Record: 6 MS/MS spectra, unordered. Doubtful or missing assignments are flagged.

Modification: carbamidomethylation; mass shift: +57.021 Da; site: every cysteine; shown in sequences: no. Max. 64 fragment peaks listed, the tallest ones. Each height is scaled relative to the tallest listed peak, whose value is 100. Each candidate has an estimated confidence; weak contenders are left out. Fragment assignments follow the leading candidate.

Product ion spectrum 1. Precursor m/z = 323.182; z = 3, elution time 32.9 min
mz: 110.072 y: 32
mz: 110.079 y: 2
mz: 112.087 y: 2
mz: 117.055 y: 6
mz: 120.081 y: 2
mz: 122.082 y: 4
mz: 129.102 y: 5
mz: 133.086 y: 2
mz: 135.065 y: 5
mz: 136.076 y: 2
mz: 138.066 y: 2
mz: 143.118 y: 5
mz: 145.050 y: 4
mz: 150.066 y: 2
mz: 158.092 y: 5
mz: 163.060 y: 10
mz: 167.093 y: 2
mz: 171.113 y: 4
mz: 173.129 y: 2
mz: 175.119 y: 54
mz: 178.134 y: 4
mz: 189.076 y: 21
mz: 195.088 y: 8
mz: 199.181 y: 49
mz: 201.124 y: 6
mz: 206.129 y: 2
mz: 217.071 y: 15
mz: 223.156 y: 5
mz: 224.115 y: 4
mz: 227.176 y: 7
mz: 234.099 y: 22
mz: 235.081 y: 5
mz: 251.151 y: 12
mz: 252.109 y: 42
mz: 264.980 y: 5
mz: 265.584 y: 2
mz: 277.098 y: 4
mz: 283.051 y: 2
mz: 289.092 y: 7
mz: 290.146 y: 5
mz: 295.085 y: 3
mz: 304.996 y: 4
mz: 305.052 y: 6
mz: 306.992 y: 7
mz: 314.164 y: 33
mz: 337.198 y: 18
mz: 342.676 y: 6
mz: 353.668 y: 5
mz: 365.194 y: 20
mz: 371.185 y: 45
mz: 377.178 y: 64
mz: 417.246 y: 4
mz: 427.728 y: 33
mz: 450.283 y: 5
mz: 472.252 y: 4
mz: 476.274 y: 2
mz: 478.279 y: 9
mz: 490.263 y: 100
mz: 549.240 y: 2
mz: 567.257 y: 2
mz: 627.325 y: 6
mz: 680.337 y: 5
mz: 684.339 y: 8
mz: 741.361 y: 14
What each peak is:
ion	m/z
imm H	110.07
imm R-NH3	112.09
internal LG-CO	143.12
y1-NH3	158.09
internal GH-CO	167.09
internal LG	171.11
internal LS-CO	173.13
y1	175.12
internal GH	195.09
a2	199.18
internal LS	201.12
internal HL-CO	223.16
b2	227.18
internal HL	251.15
internal GGH	252.11
y2	290.15
y5++	314.16
y6++	342.68
internal LGGH	365.19
y7++	371.19
y3	377.18
y8++	427.73
a5	450.28
y4-H2O	472.25
b5	478.28
y4	490.26
y5	627.33
y6	684.34
y7	741.36
Likeliest peptide: ILGGHLSDR
Certainty: 99%
Monoisotopic mass: 966.5247 Da
Precursor neutral mass: 966.524 Da

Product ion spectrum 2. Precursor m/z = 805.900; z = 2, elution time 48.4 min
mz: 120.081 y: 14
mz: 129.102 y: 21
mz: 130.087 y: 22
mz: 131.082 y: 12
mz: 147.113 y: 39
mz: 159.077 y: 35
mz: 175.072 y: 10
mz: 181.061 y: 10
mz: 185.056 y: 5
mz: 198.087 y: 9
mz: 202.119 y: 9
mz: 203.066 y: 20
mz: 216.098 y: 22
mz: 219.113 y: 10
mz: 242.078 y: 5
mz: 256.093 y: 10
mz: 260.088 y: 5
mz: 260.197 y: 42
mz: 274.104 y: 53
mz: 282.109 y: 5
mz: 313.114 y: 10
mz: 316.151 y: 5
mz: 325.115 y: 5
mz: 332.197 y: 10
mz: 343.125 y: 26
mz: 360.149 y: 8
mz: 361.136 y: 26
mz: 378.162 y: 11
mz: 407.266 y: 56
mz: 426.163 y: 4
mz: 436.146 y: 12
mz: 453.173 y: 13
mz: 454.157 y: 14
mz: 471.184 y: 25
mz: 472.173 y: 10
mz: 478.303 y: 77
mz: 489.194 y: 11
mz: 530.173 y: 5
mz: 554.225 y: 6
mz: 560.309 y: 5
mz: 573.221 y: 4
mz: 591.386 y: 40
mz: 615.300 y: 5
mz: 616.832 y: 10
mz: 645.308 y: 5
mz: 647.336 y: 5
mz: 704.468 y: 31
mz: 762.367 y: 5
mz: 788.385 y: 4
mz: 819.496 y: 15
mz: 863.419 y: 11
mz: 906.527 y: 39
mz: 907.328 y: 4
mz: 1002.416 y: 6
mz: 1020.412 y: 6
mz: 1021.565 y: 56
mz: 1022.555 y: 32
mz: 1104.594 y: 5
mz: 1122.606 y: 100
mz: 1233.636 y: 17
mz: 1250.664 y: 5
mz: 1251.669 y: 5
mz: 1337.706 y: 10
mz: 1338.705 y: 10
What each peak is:
ion	m/z
imm F	120.08
y1-H2O	129.10
y1-NH3	130.09
a2	131.08
y1	147.11
b2	159.08
internal DS-CO	175.07
internal DS-H2O	185.06
internal SQ-H2O	198.09
internal DS	203.07
internal SQ	216.10
internal AF	219.11
internal GDS-H2O	242.08
b3-H2O	256.09
internal GDS	260.09
y2	260.20
b3	274.10
internal SDI	316.15
internal IAF	332.20
b4-H2O	343.13
b4	361.14
y3	407.27
b5-H2O	471.18
y4	478.30
b5	489.19
b6-NH3	573.22
y5	591.39
y11-H2O++	616.83
y6	704.47
y7	819.50
y8	906.53
b9	907.33
b10	1020.41
y9	1021.57
y10-H2O	1104.59
y10	1122.61
y11-NH3	1233.64
y11	1250.66
y11 isotope	1251.67
y12	1337.71
y12 isotope	1338.71
Likeliest peptide: TGDSQTDSDIIAFIK
Certainty: 99%
Monoisotopic mass: 1609.7835 Da
Precursor neutral mass: 1609.785 Da

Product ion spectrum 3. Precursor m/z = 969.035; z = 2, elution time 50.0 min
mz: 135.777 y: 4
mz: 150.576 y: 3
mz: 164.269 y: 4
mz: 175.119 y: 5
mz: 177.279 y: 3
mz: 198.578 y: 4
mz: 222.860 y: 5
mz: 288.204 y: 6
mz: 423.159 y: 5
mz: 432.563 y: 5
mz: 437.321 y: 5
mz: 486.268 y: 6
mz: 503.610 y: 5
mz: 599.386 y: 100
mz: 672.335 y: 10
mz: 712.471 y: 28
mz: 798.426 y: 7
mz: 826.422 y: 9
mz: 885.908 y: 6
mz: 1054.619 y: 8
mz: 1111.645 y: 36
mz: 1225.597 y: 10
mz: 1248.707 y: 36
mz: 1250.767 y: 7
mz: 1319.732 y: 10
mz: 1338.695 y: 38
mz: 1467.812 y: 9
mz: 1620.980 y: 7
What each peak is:
ion	m/z
y1	175.12
y2	288.20
y5	599.39
b7-NH3	672.34
y6	712.47
a8	798.43
b8	826.42
y9	1054.62
y10	1111.65
b12	1225.60
y11	1248.71
y12	1319.73
b13	1338.70
Likeliest peptide: ANTLAFAHGNEVIPTIIR
Certainty: 90%
Monoisotopic mass: 1936.0530 Da
Precursor neutral mass: 1936.055 Da

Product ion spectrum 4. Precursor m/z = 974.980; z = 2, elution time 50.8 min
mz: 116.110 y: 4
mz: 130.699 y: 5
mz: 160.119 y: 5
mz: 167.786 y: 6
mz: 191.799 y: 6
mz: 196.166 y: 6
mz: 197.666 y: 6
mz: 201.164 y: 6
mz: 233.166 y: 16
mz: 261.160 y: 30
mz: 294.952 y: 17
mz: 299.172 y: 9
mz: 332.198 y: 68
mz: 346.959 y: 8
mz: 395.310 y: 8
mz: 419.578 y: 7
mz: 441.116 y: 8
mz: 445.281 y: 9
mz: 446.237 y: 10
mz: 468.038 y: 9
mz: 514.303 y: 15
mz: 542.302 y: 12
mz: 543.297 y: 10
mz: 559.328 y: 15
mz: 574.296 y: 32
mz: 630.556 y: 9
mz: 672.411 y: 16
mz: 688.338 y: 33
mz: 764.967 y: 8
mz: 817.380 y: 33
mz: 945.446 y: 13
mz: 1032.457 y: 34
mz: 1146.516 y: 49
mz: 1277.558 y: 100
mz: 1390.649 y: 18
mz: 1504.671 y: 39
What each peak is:
ion	m/z
a2	233.17
b2	261.16
internal ALN	299.17
b3	332.20
b4	445.28
internal FALN	446.24
b5-NH3	542.30
b5	559.33
y5	574.30
b6	672.41
y7	688.34
y8	817.38
y9	945.45
y10	1032.46
y11	1146.52
y12	1277.56
y13	1390.65
y14	1504.67
Likeliest peptide: LFALNIMNSQEGGPSSQR
Certainty: 99%
Monoisotopic mass: 1947.9473 Da
Precursor neutral mass: 1947.945 Da

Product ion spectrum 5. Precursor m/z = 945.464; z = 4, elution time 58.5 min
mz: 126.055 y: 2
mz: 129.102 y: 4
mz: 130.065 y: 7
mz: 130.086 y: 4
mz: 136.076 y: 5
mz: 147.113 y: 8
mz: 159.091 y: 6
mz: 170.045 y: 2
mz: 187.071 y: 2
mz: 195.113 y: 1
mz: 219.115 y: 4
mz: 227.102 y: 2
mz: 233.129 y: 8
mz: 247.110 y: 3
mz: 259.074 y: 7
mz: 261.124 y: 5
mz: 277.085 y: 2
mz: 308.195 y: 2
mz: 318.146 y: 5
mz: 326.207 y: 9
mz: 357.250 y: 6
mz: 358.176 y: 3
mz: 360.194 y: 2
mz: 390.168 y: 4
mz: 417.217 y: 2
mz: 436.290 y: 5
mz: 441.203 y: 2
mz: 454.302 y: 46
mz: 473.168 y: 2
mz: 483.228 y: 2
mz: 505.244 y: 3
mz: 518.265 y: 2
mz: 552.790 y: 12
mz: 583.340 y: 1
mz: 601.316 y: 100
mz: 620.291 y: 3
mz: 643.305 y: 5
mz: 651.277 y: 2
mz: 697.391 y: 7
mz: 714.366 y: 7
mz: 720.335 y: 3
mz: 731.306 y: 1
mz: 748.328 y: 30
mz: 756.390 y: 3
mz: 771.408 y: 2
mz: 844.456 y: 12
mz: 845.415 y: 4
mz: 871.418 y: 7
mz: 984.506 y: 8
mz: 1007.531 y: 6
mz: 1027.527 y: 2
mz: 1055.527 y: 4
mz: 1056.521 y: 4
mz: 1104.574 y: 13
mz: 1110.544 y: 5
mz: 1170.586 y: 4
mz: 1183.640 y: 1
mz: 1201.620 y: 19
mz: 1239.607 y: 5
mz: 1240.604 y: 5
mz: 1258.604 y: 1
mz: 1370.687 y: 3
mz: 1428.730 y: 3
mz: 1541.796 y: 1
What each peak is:
ion	m/z
imm Y	136.08
imm W	159.09
b6-H2O	643.31
Likeliest peptide: LPYGTEVDIWSLGIM[Oxidation]VIEMIDGEPPYFNEPPLQ
Certainty: 30%
Not ruled out: LPYGTEVDIWSLGIMVIEM[Oxidation]IDGEPPYFNEPPLQ - 30%; something else - 40%
Precursor neutral mass: 3777.827 Da

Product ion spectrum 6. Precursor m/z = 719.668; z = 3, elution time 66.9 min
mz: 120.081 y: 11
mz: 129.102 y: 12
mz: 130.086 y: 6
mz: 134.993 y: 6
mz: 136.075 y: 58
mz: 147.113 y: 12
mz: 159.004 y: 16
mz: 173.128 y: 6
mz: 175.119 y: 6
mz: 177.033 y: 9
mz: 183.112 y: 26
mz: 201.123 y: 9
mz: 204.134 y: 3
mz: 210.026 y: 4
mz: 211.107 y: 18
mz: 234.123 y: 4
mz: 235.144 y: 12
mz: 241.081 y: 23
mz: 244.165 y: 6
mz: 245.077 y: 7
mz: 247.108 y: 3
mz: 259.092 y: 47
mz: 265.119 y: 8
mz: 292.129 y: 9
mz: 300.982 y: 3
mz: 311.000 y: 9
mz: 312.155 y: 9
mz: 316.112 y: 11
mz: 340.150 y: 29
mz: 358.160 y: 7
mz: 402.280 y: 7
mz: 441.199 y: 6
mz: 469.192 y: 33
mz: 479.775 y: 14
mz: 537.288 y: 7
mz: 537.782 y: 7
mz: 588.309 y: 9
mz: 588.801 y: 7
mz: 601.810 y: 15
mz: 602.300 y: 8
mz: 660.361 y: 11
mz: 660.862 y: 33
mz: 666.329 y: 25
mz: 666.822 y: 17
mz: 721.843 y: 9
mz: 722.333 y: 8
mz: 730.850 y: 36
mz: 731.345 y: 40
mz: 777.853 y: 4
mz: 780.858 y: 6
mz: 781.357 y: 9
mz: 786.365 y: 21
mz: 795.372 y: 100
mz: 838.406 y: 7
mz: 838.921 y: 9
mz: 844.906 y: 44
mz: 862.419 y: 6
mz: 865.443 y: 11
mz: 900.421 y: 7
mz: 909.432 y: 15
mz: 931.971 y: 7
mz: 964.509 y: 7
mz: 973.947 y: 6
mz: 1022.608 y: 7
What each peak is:
ion	m/z
y1-H2O	129.10
y1-NH3	130.09
y1	147.11
a2	183.11
b2	211.11
internal EE-H2O	241.08
internal ED	245.08
internal EE	259.09
a3	312.16
internal DEA	316.11
b3	340.15
internal VEE	358.16
y3	402.28
a4	441.20
b4	469.19
y8++	479.78
y9++	537.29
y10++	601.81
y11++	666.33
y12-H2O++	721.84
y12-NH3++	722.33
y12++	730.85
y12++ isotope	731.35
y13-H2O++	786.37
y13++	795.37
y14++	844.91
y15-H2O++	900.42
y15++	909.43
y16++	973.95
Likeliest peptide: [Gln->pyro-Glu]-QVEEVEEEEDEAAREVRK
Certainty: 99%
Monoisotopic mass: 2155.9869 Da
Precursor neutral mass: 2155.982 Da

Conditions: The sample analysed here came from Homo sapiens. The experiment used HCD for fragmentation.